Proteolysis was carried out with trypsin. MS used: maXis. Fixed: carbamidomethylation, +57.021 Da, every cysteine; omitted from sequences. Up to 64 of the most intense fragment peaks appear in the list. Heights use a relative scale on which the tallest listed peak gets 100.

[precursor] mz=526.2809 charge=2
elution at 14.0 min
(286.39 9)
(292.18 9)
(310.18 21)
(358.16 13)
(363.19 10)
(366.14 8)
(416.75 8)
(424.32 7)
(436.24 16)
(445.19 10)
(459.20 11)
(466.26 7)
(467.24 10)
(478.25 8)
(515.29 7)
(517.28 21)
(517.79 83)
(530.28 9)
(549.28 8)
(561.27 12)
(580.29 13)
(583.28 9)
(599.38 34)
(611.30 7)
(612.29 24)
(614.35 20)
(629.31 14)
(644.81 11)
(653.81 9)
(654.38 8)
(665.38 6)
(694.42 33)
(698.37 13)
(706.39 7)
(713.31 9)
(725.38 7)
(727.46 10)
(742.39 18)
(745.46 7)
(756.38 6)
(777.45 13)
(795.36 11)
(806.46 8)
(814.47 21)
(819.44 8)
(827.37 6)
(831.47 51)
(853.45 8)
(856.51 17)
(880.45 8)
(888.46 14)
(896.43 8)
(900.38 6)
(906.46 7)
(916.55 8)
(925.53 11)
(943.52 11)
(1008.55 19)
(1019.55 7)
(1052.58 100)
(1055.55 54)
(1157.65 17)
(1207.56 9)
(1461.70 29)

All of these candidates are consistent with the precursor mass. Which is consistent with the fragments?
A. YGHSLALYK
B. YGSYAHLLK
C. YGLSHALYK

Candidate A.

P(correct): 99%
Labelled peaks:
- 310.18: y2+
- 694.42: y6+
- 831.47: y7+
- 358.16: b3+
- 629.31: b6+
- 742.39: b7+
- 436.24: y8-NH3++
- 611.30: b6-H2O+
- 517.28: p-H2O++